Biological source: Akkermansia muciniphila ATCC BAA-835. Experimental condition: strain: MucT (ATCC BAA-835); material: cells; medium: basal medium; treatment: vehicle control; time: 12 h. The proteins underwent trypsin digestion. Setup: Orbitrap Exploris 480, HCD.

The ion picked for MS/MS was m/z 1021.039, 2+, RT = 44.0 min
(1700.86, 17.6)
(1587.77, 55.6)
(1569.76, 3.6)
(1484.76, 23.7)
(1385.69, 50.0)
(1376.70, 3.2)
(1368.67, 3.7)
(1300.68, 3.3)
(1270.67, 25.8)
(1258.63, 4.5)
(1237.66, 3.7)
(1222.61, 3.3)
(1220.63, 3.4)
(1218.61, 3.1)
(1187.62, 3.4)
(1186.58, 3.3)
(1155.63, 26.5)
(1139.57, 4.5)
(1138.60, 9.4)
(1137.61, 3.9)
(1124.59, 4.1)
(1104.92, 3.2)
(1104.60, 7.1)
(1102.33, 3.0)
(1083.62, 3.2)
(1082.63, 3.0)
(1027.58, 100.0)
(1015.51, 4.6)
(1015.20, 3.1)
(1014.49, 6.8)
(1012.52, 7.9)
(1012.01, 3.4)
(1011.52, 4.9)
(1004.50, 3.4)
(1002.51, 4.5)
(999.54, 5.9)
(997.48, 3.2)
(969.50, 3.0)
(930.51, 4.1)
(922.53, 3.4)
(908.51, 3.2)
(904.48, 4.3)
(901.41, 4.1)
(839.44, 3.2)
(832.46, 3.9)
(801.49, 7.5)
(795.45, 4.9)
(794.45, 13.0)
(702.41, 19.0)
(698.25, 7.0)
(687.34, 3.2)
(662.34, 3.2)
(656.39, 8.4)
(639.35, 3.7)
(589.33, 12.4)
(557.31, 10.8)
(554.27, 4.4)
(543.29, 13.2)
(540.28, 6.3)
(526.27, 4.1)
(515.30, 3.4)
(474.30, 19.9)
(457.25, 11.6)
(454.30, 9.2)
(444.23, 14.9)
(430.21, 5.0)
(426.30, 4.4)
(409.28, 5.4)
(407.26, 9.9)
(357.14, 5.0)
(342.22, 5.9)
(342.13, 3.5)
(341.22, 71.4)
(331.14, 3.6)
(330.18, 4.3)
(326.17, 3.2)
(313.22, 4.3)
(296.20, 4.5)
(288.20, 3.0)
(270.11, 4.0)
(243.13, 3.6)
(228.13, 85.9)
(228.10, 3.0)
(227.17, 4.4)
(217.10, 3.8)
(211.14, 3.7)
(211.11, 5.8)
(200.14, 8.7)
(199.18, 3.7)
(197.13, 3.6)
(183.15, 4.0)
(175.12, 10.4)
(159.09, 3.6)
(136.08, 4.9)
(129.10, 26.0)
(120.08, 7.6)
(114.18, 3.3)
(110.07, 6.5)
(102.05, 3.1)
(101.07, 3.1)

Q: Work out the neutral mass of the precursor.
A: 2040.063 Da, i.e. (m/z − 1.00728) × 2.

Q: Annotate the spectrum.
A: y1 (175.12); y2 (288.20); y4 (474.30); y5 (589.33); y6 (702.41); y7 (801.49); y9 (1027.58); y10 (1155.63); y11 (1270.67); y12 (1385.69); y13 (1484.76); y14 (1587.77); y15 (1700.86); b2 (228.13); b3 (341.22); b4 (454.30); b5 (557.31); b6 (656.39); b9 (1014.49); y10-H2O (1137.61); y10-NH3 (1138.60); y12-NH3 (1368.67); y14-H2O (1569.76); b2-NH3 (211.11); b5-NH3 (540.28); b6-NH3 (639.35); b9-NH3 (997.48); a2 (200.14); a3 (313.22); a4 (426.30); precursor-NH3++ (1012.52); internal-II-CO (199.18); internal-IC (217.10); internal-II (227.17); internal-PEV (326.17); internal-IIC (330.18); internal-NIIC (444.23); immonium Q (101.07); immonium E (102.05)

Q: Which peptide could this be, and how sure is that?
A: INIICVDDQPEVLDSVLR
How sure: 99%

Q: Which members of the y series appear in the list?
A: y1, y2, y4, y5, y6, y7, y9, y10, y11, y12, y13, y14 and y15.

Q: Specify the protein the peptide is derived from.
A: Response regulator receiver protein (Amuc_0857, B2UQF5), residues 4 to 21.